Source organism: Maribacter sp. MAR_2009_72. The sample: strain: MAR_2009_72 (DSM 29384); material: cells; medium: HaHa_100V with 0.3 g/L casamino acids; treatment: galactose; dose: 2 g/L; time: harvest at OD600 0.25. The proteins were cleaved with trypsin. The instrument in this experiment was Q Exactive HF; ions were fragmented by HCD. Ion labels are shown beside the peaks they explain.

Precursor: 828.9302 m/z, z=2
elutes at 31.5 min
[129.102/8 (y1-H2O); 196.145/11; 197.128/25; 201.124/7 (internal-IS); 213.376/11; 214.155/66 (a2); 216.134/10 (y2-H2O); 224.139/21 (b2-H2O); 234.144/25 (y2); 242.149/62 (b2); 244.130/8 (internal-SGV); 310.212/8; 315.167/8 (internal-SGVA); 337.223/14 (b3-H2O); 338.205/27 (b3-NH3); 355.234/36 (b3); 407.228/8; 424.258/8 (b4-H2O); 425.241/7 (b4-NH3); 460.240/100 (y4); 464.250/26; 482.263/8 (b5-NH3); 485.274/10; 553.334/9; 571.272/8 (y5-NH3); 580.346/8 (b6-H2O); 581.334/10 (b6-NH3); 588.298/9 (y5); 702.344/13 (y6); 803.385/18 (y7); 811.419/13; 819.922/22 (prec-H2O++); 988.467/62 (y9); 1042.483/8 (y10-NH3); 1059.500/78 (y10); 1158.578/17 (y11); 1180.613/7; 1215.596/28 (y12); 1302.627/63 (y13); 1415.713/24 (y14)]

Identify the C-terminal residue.
K (lysine).

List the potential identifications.
QLISGVAGQTNQPESK [0.99]